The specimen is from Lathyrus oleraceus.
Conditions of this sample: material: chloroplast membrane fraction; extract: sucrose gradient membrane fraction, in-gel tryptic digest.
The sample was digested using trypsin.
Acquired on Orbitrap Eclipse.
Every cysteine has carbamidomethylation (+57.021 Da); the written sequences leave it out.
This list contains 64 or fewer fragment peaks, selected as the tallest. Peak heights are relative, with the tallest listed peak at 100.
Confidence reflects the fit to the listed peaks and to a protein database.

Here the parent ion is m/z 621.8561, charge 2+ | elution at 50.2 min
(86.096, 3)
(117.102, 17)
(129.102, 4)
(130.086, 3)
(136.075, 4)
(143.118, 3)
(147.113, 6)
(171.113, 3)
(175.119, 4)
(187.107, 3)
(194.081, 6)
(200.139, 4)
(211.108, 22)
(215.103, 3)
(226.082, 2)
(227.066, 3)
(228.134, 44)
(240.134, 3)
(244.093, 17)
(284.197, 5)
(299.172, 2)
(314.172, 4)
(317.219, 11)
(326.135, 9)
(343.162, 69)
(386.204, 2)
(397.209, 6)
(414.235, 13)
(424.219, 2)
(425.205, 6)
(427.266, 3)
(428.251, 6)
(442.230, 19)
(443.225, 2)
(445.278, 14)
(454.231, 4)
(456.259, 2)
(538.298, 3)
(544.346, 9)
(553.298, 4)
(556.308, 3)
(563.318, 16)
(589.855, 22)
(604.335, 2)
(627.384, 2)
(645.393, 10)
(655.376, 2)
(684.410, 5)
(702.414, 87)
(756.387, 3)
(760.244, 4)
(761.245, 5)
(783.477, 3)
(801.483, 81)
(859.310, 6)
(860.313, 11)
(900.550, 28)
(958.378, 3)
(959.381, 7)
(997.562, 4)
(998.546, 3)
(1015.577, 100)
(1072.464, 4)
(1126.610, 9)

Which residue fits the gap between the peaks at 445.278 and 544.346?
The two peaks differ by 99.068; this matches valine (V), residue mass 99.068.

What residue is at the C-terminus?
Lysine [K].

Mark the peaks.
immonium L/I (86.096); y1-H2O (129.102); y1-NH3 (130.086); int(GI-CO) (143.118); y1 (147.113); int(GI) (171.113); int(DV-CO) (187.107); a2 (200.139); b2-NH3 (211.108); int(DV) (215.103); b2 (228.134); int(QD) (244.093); int(QGI) (299.172); int(DVV) (314.172); y3 (317.219); b3-NH3 (326.135); b3 (343.162); int(GTVQ) (386.204); a4 (414.235); b4-H2O (424.219); b4-NH3 (425.205); y4-H2O (427.266); y4-NH3 (428.251); b4 (442.230); y4 (445.278); y5 (544.346); y11-H2O^2 (563.318); y6-H2O (627.384); y6 (645.393); y7-H2O (684.410); y7 (702.414); y8-H2O (783.477); y8 (801.483); y9 (900.550); y10-H2O (997.562); y10-NH3 (998.546); y10 (1015.577); y11-NH3 (1126.610)

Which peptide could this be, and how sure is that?
VQDVVGTVQGIK (0.99)

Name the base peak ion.
Peak at m/z 1015.577, assigned y10: the last 10 residues (DVVGTVQGIK), charge 1+.

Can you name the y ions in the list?
y1, y3, y4, y5, y6, y7, y8, y9 and y10.

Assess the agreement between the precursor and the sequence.
The calculated m/z equals 621.8563; accordingly, the error equals -0.2 ppm.

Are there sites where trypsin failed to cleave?
None present.